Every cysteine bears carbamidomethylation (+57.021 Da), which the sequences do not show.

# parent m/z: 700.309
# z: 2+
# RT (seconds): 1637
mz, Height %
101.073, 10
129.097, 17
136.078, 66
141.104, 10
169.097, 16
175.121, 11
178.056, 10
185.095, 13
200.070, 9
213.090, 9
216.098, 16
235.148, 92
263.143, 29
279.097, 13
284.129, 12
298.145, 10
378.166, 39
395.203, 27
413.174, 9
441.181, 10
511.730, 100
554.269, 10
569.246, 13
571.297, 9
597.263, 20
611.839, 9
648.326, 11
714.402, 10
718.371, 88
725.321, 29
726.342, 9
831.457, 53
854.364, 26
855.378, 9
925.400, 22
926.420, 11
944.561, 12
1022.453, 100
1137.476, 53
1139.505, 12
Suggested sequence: VYDPAEQSDGYR (0.99)
Cleavages seen: 8 of 11 | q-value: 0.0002 | From protein: Uncharacterized protein YeaO (yeaO, P76243) | Residues: 8-19
Matched peaks: y1 +R (175.121), y3 +GY (395.203), y5 +SD (597.263), y6 +Q (725.321), y7 +E (854.364), y8 +A (925.400), y9 +P (1022.453), y9^2 (511.730), y10 +D (1137.476), y10^2 (569.246), b3 +VYD (378.166), internal PA (169.097), internal QS (216.098), internal YD (279.097), imm(Y) (136.078)

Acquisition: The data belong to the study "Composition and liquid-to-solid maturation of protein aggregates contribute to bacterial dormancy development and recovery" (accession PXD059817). Sample source (organism): Escherichia coli. The study examines how protein aggregation, especially of energy-related proteins, drives ATP depletion and dormancy in Escherichia coli, and how aggregates mature from liquid-like condensates to solid aggregates during the transition from persister to viable-but-nonculturable state. Insoluble protein aggregates were isolated from cultures and analysed by proteomics; only one run is deposited. Protease: trypsin. Acquisition was done on Q Exactive HF.